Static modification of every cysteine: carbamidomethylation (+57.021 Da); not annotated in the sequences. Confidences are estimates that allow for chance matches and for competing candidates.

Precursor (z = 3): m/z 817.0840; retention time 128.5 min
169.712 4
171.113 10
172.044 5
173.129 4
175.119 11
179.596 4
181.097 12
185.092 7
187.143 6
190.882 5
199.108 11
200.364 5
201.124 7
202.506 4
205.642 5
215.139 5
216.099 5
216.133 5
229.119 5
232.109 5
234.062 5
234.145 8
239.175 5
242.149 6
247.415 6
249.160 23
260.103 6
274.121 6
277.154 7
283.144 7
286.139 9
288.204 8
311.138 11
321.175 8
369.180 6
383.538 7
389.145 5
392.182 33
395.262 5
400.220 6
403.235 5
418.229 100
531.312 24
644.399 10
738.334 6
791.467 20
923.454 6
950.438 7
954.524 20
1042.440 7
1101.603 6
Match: IYDLCVDALSPTFYFLLPSSK (99%)
Modified residues: only the fixed ones; Theoretical neutral mass: 2448.2287 Da; Error: +0.6 ppm; Bonds covered: 11 of 20; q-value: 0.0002; From protein: E3 ubiquitin-protein ligase UBR4 (UBR4, Q5T4S7); Position in protein: 2025-2045
Identified fragments: {"y4+": 418.23, "b3+": 392.18, "y5+": 531.31, "a2+": 249.16, "y7+": 791.47, "y8+": 954.52, "internal PT-H2O": 181.10, "internal PT": 199.11, "internal FY": 311.14, "y6+": 644.40, "internal PT-CO": 171.11, "internal VDA": 286.14, "y3+": 321.18, "y2+": 234.15, "internal FY-CO": 283.14, "internal SP": 185.09, "b8+": 950.44, "b2+": 277.15, "internal LS": 201.12, "y9+": 1101.60, "y4-H2O+": 400.22, "internal LC": 274.12, "y2-H2O+": 216.13, "internal DL": 229.12, "internal LS-CO": 173.13}

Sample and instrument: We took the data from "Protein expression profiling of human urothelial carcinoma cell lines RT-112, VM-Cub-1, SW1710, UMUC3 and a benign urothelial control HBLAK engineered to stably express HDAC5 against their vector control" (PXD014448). Sample source (organism): Homo sapiens. Conditions of this sample: strain: VM-CUB-1; material: cultured cells; genotype: HDAC5 overexpression (lentiviral); health: urothelial carcinoma; medium: DMEM GlutaMAX with 10% fetal calf serum. Protease: trypsin. These are HCD spectra acquired on Q Exactive.